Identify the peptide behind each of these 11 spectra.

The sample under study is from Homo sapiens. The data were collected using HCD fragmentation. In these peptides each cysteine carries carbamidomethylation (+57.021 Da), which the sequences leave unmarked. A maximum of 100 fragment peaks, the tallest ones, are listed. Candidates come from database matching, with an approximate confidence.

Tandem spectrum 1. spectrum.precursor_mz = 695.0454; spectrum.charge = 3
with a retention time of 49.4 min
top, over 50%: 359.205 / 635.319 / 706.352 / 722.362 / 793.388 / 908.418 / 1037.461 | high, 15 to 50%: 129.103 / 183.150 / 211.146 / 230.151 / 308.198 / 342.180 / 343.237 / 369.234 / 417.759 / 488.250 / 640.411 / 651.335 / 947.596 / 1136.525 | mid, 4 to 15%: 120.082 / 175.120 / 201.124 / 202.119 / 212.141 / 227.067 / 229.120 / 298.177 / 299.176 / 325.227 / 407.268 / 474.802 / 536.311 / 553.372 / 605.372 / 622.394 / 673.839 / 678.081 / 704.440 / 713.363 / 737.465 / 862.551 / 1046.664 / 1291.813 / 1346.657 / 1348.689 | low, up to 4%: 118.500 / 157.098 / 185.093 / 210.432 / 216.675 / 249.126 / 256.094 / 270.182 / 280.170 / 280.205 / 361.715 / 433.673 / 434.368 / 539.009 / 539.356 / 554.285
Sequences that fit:
* TKLPLSPPLVEDSAFEPSR: 0.99
Modifications: none; Elemental formula: C94H151N23O30; Explained intensity: 89%; From protein: Molybdopterin synthase catalytic subunit (MOCS2, O96007); Residues whose order the peaks leave open: T1-K2, P4-L5, P17-S18
Peak labels:
- 120.082: immonium F
- 157.098: internal-SP-CO
- 175.120: y1
- 183.150: internal-LP-CO
- 185.093: internal-SP
- 201.124: internal-LS
- 211.146: internal-LP
- 212.141: b2-H2O
- 229.120: internal-VE
- 230.151: b2
- 298.177: internal-PLS
- 308.198: internal-PPL
- 325.227: b3-H2O
- 342.180: y3-NH3
- 343.237: b3
- 359.205: y3
- 369.234: b7(2+)
- 407.268: internal-PPLV
- 417.759: b8(2+)
- 488.250: y4
- 536.311: internal-PPLVE
- 553.372: b5
- 554.285: internal-PLVED
- 605.372: internal-PLSPPL
- 622.394: b6-H2O
- 635.319: y5
- 640.411: b6
- 651.335: internal-PPLVED
- 673.839: y12(2+)
- 706.352: y6
- 713.363: y13-H2O(2+)
- 722.362: y13(2+)
- 737.465: b7
- 793.388: y7
- 908.418: y8
- 947.596: b9
- 1037.461: y9
- 1046.664: b10
- 1136.525: y10
- 1346.657: y12

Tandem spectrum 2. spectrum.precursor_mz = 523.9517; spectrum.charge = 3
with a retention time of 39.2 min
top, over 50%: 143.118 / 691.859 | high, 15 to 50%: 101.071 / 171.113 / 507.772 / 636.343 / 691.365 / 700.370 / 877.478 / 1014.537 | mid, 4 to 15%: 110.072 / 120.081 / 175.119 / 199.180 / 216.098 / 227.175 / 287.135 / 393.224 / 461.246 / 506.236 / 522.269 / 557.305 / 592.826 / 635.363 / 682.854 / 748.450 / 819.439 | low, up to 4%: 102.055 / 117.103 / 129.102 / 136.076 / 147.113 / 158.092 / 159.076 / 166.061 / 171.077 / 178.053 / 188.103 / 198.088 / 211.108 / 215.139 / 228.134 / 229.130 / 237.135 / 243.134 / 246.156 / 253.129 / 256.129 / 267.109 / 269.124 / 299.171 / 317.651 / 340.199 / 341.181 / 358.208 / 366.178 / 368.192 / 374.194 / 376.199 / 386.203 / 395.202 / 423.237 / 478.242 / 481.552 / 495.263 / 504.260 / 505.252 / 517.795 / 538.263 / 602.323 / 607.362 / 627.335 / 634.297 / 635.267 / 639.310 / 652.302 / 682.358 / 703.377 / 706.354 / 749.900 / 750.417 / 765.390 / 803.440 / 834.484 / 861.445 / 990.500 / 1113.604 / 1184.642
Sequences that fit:
* AVQSAVHELLEFAR: 0.99
Modifications: none; Elemental formula: C70H112N20O21; Explained intensity: 82%; From protein: Breast cancer anti-estrogen resistance protein 1 (BCAR1, P56945); Residues whose order the peaks leave open: E8-L10
Peak labels:
- 101.071: immonium Q
- 102.055: immonium E
- 110.072: immonium H
- 120.081: immonium F
- 143.118: a2
- 158.092: y1-NH3
- 159.076: internal-SA
- 171.113: b2
- 175.119: y1
- 188.103: internal-QS-CO
- 198.088: internal-QS-H2O
- 199.180: internal-LL-CO
- 215.139: internal-EL-CO
- 216.098: internal-QS
- 227.175: internal-LL
- 228.134: internal-VQ
- 229.130: y2-NH3
- 237.135: internal-VH
- 243.134: internal-EL
- 246.156: y2
- 267.109: internal-HE
- 269.124: internal-QSA-H2O
- 287.135: internal-QSA
- 299.171: b3
- 358.208: a4
- 366.178: internal-VHE
- 368.192: b4-H2O
- 376.199: y3-NH3
- 386.203: b4
- 393.224: y3
- 395.202: internal-SAVH
- 504.260: y4-H2O
- 507.772: y8(2+)
- 522.269: y4
- 557.305: y9(2+)
- 592.826: y10(2+)
- 627.335: y11-H2O(2+)
- 636.343: y11(2+)
- 691.365: y12-H2O(2+)
- 691.859: y12-NH3(2+)
- 700.370: y12(2+)
- 749.900: y13(2+)
- 877.478: y7
- 1014.537: y8
- 1113.604: y9
- 1184.642: y10

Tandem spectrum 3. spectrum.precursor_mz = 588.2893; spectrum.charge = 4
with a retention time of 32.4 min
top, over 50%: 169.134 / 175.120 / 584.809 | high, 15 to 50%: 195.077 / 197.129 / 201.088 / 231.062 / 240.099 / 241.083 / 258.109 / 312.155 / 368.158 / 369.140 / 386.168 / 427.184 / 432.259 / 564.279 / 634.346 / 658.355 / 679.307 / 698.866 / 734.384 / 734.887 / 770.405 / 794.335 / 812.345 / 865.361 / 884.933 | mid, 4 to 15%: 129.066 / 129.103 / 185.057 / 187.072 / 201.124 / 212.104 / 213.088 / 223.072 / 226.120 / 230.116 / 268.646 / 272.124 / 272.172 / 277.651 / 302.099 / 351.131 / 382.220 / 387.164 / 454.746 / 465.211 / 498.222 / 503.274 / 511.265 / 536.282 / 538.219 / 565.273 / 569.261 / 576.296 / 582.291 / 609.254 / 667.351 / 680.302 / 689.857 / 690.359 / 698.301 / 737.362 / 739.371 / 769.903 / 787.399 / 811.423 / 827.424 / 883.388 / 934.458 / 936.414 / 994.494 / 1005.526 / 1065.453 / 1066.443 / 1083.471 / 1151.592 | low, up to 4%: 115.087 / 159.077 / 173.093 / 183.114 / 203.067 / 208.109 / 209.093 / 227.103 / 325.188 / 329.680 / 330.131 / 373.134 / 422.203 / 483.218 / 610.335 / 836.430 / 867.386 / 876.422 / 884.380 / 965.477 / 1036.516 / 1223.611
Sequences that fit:
* QEQPVDDAAEVPQREPEKER: 0.99
Modifications: none; Elemental formula: C97H156N30O38; Explained intensity: 80%; From protein: Protein OS-9 (OS9, Q13438); Residues whose order the peaks leave open: Q1-E2, Q13-R14, P16-E17, K18-E19
Peak labels:
- 159.077: internal-DA-CO
- 169.134: internal-PV-CO
- 173.093: internal-AE-CO
- 175.120: y1
- 187.072: internal-DA
- 197.129: internal-PV
- 201.088: internal-AE
- 203.067: internal-DD-CO
- 209.093: internal-EP-H2O
- 226.120: internal-QP
- 227.103: internal-EP
- 230.116: a2
- 231.062: internal-DD
- 240.099: b2-H2O
- 241.083: b2-NH3
- 258.109: b2
- 272.124: internal-AAE
- 302.099: internal-DDA
- 312.155: internal-PVD
- 325.188: internal-QPV
- 329.680: y5(2+)
- 330.131: internal-VDD
- 368.158: b3-H2O
- 369.140: b3-NH3
- 373.134: internal-DDAA
- 382.220: internal-PQR
- 386.168: b3
- 427.184: internal-PVDD
- 432.259: y3
- 465.211: b4-H2O
- 483.218: b4
- 498.222: internal-PVDDA
- 511.265: internal-PQRE
- 536.282: y8(2+)
- 564.279: b5-H2O
- 569.261: internal-PVDDAA
- 576.296: y9-NH3(2+)
- 582.291: b5
- 584.809: y9(2+)
- 634.346: y10(2+)
- 658.355: y5
- 679.307: b6-H2O
- 689.857: y11-H2O(2+)
- 690.359: y11-NH3(2+)
- 698.866: y11(2+)
- 734.384: y12(2+)
- 734.887: y12(2+) M+1
- 737.362: internal-PQREPE
- 769.903: y13(2+)
- 770.405: y13(2+) M+1
- 787.399: y6
- 794.335: b7-H2O
- 812.345: b7
- 827.424: y14(2+)
- 876.422: y15-NH3(2+)
- 883.388: b8
- 884.933: y15(2+)
- 934.458: y16(2+)
- 936.414: b9-H2O
- 1065.453: b10-H2O
- 1066.443: b10-NH3
- 1083.471: b10
- 1151.592: y9-NH3

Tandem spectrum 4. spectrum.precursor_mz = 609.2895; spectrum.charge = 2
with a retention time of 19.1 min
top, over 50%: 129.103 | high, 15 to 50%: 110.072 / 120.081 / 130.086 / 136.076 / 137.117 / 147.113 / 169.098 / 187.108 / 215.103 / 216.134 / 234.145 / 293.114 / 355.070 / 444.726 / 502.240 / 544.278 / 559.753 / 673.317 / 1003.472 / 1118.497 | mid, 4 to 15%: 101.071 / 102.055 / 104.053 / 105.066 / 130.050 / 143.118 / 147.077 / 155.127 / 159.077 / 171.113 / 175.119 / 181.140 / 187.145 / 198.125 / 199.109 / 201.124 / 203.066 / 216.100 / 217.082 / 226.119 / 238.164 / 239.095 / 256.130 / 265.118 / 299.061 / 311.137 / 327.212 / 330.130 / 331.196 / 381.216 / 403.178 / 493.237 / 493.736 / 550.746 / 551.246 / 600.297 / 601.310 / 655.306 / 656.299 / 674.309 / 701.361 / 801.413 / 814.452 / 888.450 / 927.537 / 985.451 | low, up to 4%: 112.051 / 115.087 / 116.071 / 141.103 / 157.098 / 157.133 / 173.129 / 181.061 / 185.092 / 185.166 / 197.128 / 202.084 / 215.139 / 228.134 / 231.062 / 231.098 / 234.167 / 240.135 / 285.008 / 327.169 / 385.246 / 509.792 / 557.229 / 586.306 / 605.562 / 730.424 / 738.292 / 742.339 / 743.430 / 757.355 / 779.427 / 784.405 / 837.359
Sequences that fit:
* VDDSKEYFSK: 0.99
Modifications: none; Elemental formula: C54H80N12O20; Explained intensity: 56%; From protein: Peroxiredoxin-2 (PRDX2, P32119); Residues whose order the peaks leave open: none
Peak labels:
- 102.055: immonium E
- 120.081: immonium F
- 129.103: y1-H2O
- 130.086: y1-NH3
- 136.076: immonium Y
- 147.113: y1
- 187.108: a2
- 203.066: internal-DS
- 215.103: b2
- 216.134: y2-H2O
- 231.062: internal-DD
- 234.145: y2
- 265.118: internal-EY-CO
- 293.114: internal-EY
- 311.137: internal-YF
- 330.130: b3
- 381.216: y3
- 444.726: y7(2+)
- 493.237: y8-H2O(2+)
- 493.736: y8-H2O(2+) M+1
- 502.240: y8(2+)
- 544.278: y4
- 550.746: y9-H2O(2+)
- 551.246: y9-NH3(2+)
- 559.753: y9(2+)
- 655.306: y5-H2O
- 673.317: y5
- 801.413: y6
- 837.359: b7
- 888.450: y7
- 1003.472: y8
- 1118.497: y9

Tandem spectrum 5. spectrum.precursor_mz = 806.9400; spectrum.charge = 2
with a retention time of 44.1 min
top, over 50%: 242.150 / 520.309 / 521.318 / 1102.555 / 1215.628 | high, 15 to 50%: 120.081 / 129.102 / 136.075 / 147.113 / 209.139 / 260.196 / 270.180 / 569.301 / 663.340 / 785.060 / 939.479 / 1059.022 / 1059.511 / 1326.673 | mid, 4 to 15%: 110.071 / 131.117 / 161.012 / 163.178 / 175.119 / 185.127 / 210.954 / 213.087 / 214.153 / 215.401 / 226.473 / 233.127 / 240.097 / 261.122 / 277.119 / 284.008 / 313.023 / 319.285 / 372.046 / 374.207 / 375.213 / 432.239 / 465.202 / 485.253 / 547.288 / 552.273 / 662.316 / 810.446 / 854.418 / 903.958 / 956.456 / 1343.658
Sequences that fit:
* GVIQLYEIQHGDLK: 0.99
Modifications: none; Elemental formula: C73H117N19O22; Explained intensity: 39%; From protein: Dynein axonemal assembly factor 10 (DNAAF10, Q96MX6); Residues whose order the peaks leave open: G1-I3, I8-Q9, G11-D12
Peak labels:
- 110.071: immonium H
- 129.102: a2
- 136.075: immonium Y
- 147.113: y1
- 260.196: y2
- 270.180: b3
- 432.239: y4
- 552.273: y5-NH3
- 569.301: y5
- 663.340: y11-H2O(2+)
- 810.446: y7
- 939.479: y8
- 1102.555: y9
- 1215.628: y10
- 1326.673: y11-NH3

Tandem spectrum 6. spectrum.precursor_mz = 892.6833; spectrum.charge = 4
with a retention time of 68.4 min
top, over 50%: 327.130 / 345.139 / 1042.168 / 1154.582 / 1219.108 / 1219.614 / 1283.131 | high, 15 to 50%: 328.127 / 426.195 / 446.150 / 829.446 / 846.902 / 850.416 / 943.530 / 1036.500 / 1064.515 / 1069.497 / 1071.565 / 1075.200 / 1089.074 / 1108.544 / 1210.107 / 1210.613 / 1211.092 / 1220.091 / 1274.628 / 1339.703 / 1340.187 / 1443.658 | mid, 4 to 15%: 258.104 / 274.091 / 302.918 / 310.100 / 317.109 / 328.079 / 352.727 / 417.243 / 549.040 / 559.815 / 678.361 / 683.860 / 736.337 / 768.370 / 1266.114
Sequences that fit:
* DQTVSDNELQEMSNQGSKYVNKEIQNAVNGVK with an M+1 precursor: 0.90
Modifications: none; Elemental formula: C147H240N44O57S; Explained intensity: 60%; From protein: Clusterin (CLU, P10909); Residues whose order the peaks leave open: D1-Q2, V4-L9, S13-K22, E23-I24, Q25-V28, N29-K32
Peak labels:
- 317.109: internal-SDN
- 327.130: b3-H2O
- 345.139: b3
- 417.243: y4
- 426.195: b4-H2O
- 446.150: internal-SDNE
- 829.446: y8
- 1071.565: y10
- 1089.074: y20(2+)
- 1108.544: y30(3+)
- 1154.582: y21(2+)
- 1210.107: y22-H2O(2+)
- 1210.613: y22-NH3(2+)
- 1219.108: y22(2+)
- 1219.614: y22(2+) M+1
- 1274.628: y23-NH3(2+)
- 1283.131: y23(2+)

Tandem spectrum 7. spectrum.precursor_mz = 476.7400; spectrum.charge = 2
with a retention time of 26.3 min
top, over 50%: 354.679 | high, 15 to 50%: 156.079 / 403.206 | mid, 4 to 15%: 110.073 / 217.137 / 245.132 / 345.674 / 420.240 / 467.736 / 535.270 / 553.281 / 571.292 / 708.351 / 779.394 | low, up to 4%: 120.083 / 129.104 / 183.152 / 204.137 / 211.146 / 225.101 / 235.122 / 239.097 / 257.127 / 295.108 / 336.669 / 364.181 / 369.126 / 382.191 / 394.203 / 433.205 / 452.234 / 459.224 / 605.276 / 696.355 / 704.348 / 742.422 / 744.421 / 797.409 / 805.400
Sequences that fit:
* FPHSNLTH: 0.98
Modifications: none; Elemental formula: C43H61N13O12; Explained intensity: 86%; From protein: Tektin-3 (TEKT3, Q9BXF9); Residues whose order the peaks leave open: S4-L6
Peak labels:
- 110.073: immonium H
- 120.083: immonium F
- 156.079: y1
- 217.137: a2
- 225.101: internal-HS
- 235.122: internal-PH
- 245.132: b2
- 257.127: y2
- 345.674: y6-H2O(2+)
- 354.679: y6(2+)
- 364.181: b3-H2O
- 382.191: b3
- 394.203: y7-H2O(2+)
- 403.206: y7(2+)
- 452.234: internal-HSNL
- 467.736: precursor-H2O(2+)
- 553.281: y5-H2O
- 571.292: y5
- 696.355: b6
- 708.351: y6
- 779.394: b7-H2O
- 797.409: b7
- 805.400: y7

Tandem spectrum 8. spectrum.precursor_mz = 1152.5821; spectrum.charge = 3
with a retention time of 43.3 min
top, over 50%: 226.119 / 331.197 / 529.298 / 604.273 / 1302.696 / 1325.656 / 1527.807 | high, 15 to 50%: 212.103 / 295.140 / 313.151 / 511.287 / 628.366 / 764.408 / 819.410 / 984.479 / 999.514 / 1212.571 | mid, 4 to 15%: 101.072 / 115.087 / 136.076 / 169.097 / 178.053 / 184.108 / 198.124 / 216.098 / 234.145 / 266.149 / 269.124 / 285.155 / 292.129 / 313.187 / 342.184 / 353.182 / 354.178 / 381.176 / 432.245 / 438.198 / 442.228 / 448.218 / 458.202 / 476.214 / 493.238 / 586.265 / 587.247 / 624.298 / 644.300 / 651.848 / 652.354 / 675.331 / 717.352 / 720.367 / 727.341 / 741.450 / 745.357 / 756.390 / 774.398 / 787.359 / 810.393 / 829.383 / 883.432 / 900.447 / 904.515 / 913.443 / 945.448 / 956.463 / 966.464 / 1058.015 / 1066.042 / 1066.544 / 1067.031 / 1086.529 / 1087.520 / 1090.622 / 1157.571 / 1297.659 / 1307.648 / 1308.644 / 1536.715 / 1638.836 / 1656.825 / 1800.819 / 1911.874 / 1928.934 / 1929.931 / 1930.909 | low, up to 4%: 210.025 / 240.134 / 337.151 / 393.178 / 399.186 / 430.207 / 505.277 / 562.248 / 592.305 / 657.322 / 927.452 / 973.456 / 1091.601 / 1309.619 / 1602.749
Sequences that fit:
* APAPPASQYTPMLPNTYQPQPDSVYLVPTPSK: 0.99
Modifications: none; Elemental formula: C158H239N37O48S; Explained intensity: 78%; From protein: Breast cancer anti-estrogen resistance protein 1 (BCAR1, P56945); Residues whose order the peaks leave open: A1-P2, P4-A6, P11-M12, P14-Q18, P19-Q20, P21-D22, S23-V24, S31-K32
Peak labels:
- 101.072: immonium Q
- 136.076: immonium Y
- 169.097: b2
- 184.108: internal-PN-CO
- 198.124: internal-QP-CO
- 212.103: internal-PN
- 216.098: internal-SQ
- 226.119: internal-QP
- 234.145: y2
- 240.134: b3
- 266.149: internal-PAP
- 292.129: internal-QY
- 295.140: internal-PNT-H2O
- 313.151: internal-PNT
- 313.187: y3-H2O
- 331.197: y3
- 342.184: internal-PML
- 353.182: internal-PPAS
- 354.178: internal-QPQ
- 393.178: internal-QYT
- 399.186: internal-PDSV
- 432.245: y4
- 438.198: internal-PQPD
- 476.214: internal-PNTY
- 505.277: b6
- 511.287: y5-H2O
- 529.298: y5
- 562.248: internal-PDSVY
- 592.305: b7
- 604.273: internal-PNTYQ
- 624.298: internal-PQPDSV
- 628.366: y6
- 644.300: internal-PPASQY
- 651.848: y12(2+)
- 652.354: y12(2+) M+1
- 675.331: internal-PDSVYL
- 720.367: b8
- 741.450: y7
- 764.408: y14(2+)
- 883.432: b9
- 904.515: y8
- 966.464: b10-H2O
- 984.479: b10
- 1066.042: y19(2+)
- 1066.544: y19(2+) M+1
- 1090.622: y10
- 1212.571: b12
- 1297.659: a13
- 1302.696: y12
- 1307.648: b13-H2O
- 1308.644: b13-H2O M+1
- 1325.656: b13
- 1527.807: y14
- 1638.836: y15-NH3
- 1928.934: b18
- 1929.931: b18 M+1

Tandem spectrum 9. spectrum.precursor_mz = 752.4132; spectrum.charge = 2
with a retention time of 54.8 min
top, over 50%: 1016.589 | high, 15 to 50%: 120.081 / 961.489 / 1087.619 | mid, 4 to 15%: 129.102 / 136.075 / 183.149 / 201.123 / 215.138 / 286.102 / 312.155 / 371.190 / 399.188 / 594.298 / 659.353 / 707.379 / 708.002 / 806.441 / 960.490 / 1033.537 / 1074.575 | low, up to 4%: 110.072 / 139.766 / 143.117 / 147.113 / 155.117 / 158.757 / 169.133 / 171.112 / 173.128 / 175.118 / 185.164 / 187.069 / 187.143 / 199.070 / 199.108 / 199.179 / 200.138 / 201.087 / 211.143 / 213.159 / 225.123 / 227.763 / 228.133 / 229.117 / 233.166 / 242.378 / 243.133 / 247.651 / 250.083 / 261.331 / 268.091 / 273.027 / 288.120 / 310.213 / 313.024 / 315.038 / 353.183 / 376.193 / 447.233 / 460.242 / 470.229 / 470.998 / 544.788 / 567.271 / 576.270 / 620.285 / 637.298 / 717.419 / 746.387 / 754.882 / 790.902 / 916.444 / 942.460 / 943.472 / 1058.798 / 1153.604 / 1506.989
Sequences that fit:
* ESSIAPIVIFASNR: 0.99
Modifications: none; Elemental formula: C67H110N18O21; Explained intensity: 53%; From protein: RuvB-like 1 (RUVBL1, Q9Y265); Residues whose order the peaks leave open: E1-I4, P6-I7, S12-N13
Peak labels:
- 120.081: immonium F
- 173.128: internal-SI-CO
- 175.118: y1
- 183.149: internal-PI-CO
- 185.164: internal-IV-CO
- 199.070: b2-H2O
- 201.123: internal-SI
- 211.143: internal-PI
- 213.159: internal-IV
- 286.102: b3-H2O
- 310.213: internal-PIV
- 376.193: y3
- 399.188: b4-H2O
- 447.233: y4
- 470.229: b5-H2O
- 567.271: b6-H2O
- 594.298: y5
- 707.379: y6
- 806.441: y7
- 1016.589: y9
- 1087.619: y10

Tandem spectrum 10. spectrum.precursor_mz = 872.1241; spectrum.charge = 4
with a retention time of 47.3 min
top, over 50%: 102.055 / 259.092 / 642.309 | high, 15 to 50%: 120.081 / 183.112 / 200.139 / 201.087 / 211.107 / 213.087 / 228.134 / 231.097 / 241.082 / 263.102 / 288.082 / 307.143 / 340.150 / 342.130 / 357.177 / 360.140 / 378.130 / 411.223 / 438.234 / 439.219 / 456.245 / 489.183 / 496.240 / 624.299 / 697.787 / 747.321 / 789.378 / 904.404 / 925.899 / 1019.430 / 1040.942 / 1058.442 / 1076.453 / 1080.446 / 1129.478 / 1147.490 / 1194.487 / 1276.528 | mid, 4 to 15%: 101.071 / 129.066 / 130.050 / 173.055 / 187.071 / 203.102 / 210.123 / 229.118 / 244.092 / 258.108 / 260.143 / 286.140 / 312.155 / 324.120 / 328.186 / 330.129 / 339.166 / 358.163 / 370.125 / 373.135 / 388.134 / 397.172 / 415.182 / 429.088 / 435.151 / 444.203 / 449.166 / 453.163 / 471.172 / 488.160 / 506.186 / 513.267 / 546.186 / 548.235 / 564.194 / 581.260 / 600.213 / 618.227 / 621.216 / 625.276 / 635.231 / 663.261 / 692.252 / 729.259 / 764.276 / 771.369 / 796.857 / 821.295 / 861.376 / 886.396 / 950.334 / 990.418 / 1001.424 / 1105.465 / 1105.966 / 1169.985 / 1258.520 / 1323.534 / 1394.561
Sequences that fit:
* QVEVGEFDDGAEETEEEVVAENPCQNHHCK: 0.99
Modifications: only the fixed ones; Elemental formula: C142H213N41O58S2; Explained intensity: 87%; From protein: SPARC (SPARC, P09486); Residues whose order the peaks leave open: Q1-V2, P23-N26, C29-K30
Peak labels:
- 101.071: a1
- 102.055: immonium E
- 120.081: immonium F
- 129.066: internal-GA
- 173.055: internal-DG
- 187.071: internal-GE
- 200.139: a2
- 201.087: internal-AE
- 203.102: internal-ET-CO
- 210.123: b2-H2O
- 211.107: b2-NH3
- 213.087: internal-ET-H2O
- 228.134: b2
- 229.118: internal-VE
- 231.097: internal-ET
- 241.082: internal-EE-H2O
- 244.092: internal-EN
- 258.108: internal-GAE
- 259.092: internal-EE
- 263.102: internal-FD
- 286.140: internal-EVG
- 288.082: internal-DDG
- 307.143: y2
- 328.186: internal-VEV
- 330.129: internal-AEE
- 339.166: b3-H2O
- 340.150: b3-NH3
- 342.130: internal-EET-H2O
- 357.177: b3
- 358.163: internal-EEV
- 360.140: internal-EET
- 370.125: internal-EEE-H2O
- 373.135: internal-DGAE
- 378.130: internal-FDD
- 388.134: internal-EEE
- 415.182: internal-EVGE
- 435.151: internal-FDDG
- 438.234: b4-H2O
- 439.219: b4-NH3
- 444.203: y3
- 449.166: internal-GEFD
- 456.245: b4
- 489.183: internal-EETE
- 496.240: b5-NH3
- 513.267: b5
- 581.260: y4
- 624.299: b6-H2O
- 625.276: b6-NH3
- 642.309: b6
- 697.787: y11(2+)
- 747.321: y12(2+)
- 771.369: b7-H2O
- 789.378: b7
- 796.857: y13(2+)
- 861.376: y14(2+)
- 886.396: b8-H2O
- 904.404: b8
- 925.899: y15(2+)
- 990.418: y16(2+)
- 1001.424: b9-H2O
- 1019.430: b9
- 1040.942: y17(2+)
- 1058.442: b10-H2O
- 1076.453: b10
- 1080.446: y8
- 1105.465: y18(2+)
- 1105.966: y18(2+) M+1
- 1129.478: b11-H2O
- 1147.490: b11
- 1169.985: y19(2+)
- 1194.487: y9
- 1258.520: b12-H2O
- 1276.528: b12
- 1323.534: y10
- 1394.561: y11

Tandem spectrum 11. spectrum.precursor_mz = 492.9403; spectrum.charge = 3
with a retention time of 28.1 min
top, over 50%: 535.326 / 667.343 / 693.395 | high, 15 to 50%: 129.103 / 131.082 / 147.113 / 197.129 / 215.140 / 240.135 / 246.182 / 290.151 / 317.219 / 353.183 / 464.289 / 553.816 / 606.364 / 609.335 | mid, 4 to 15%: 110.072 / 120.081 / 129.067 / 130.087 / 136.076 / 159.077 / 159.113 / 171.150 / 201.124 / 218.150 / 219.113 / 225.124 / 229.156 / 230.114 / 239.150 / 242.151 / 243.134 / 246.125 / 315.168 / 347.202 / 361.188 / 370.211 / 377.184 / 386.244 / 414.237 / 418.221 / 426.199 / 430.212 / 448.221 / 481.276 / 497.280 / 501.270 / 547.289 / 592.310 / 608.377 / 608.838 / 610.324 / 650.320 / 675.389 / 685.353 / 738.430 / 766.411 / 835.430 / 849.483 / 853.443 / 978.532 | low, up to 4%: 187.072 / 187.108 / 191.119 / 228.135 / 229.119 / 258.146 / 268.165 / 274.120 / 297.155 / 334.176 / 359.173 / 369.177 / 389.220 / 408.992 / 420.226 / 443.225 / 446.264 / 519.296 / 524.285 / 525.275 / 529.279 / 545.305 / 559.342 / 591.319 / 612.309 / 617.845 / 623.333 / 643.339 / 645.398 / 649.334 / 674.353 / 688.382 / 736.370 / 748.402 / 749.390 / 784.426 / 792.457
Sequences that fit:
* [Carbamyl]-N[Deamidated]LVKEGVSAAFAVK: 0.99
Modifications: carbamylation on the N-terminus and deamidation on N1; Elemental formula: C66H109N17O21; Explained intensity: 68%; From protein: eIF5-mimic protein 2 (BZW1, Q7L1Q6); Residues whose order the peaks leave open: N1-V3
Peak labels:
- 120.081: immonium F
- 129.103: y1-H2O
- 130.087: y1-NH3
- 131.082: internal-SA-CO
- 147.113: y1
- 159.077: internal-SA
- 159.113: y3(2+)
- 187.072: internal-EG
- 187.108: internal-VS
- 191.119: internal-AF-CO
- 219.113: internal-AF
- 229.156: y2-NH3
- 230.114: internal-SAA
- 240.135: internal-KE-H2O
- 246.182: y2
- 258.146: internal-KE
- 268.165: y5(2+)
- 290.151: internal-AAF
- 297.155: internal-KEG-H2O
- 315.168: internal-KEG
- 317.219: y3
- 334.176: b6-H2O(2+)
- 347.202: y7(2+)
- 353.183: b3-H2O
- 361.188: internal-AAFA
- 377.184: internal-SAAF
- 389.220: internal-AFAV
- 414.237: internal-VKEG
- 464.289: y4
- 481.276: b4-H2O
- 535.326: y5
- 545.305: y11-NH3(2+)
- 553.816: y11(2+)
- 606.364: y6
- 610.324: b5-H2O
- 667.343: b6-H2O
- 675.389: y7-H2O
- 685.353: b6
- 693.395: y7
- 766.411: b7-H2O
- 784.426: b7
- 792.457: y8
- 849.483: y9
- 853.443: b8-H2O
- 978.532: y10